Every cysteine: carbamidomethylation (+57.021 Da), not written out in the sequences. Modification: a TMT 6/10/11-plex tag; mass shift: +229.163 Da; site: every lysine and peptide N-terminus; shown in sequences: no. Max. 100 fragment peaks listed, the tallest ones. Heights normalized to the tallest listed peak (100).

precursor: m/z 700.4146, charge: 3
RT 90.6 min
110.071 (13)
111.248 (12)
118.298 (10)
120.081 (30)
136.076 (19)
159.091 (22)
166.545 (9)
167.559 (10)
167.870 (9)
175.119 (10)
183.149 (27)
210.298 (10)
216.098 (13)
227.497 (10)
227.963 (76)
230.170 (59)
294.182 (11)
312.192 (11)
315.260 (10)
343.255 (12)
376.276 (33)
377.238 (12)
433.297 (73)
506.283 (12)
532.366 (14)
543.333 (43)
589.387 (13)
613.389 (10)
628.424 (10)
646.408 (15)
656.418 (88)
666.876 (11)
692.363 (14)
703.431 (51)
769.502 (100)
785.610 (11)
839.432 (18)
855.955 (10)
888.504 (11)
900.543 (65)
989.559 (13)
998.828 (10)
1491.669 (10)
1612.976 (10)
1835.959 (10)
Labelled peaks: y1 376.276, y2 433.297, y3 532.366, y4 589.387, y5 646.408, y6 703.431, y9 888.504, y10 989.559, b1 343.255, b3 543.333, b4 656.418, b5 769.502, b6 900.543, a1 315.260, a4 628.424, internal TGG 216.098, internal PLT-H2O 294.182, internal PLT 312.192, cleaved tag 230.170
Sequence: IAELIMPLTGGAGGGVGK (prob. 99%)
Molecular formula: C88[13C]8H165N21[15N]2O26S; Calculated monoisotopic mass: 2098.2226 Da; Intensity explained: 61%; Bond coverage: 13 of 17; Protein: Origin recognition complex subunit 4 (Orc4, Q9W102); Protein positions: 402-419; Protein's organism: Drosophila melanogaster; Observed mass: 2098.222 Da; Residues the ladder does not order: A2-E3, P7-L8, G10-A12

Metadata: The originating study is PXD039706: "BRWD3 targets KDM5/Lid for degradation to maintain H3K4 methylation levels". organism=Drosophila melanogaster. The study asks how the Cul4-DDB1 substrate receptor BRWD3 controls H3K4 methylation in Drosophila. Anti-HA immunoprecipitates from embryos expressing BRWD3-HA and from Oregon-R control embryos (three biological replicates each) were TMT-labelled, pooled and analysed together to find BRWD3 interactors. 18-24 h embryos lysed in NP40 buffer; anti-HA magnetic bead IP; methanol/chloroform precipitation, trypsin digestion, TMT10plex labelling, pooled; MudPIT (C18/SCX) nanoLC-MS/MS with data-dependent HCD on Orbitrap. Sample conditions: material: embryos; time: 18-24 h after egg laying; extract: anti-HA immunoprecipitation; mixed conditions: BRWD3-HA IP and Oregon-R control IP, 3 replicates each. The protein sample was treated with trypsin for digestion. Tandem mass spectra were obtained on Orbitrap Fusion by means of HCD fragmentation.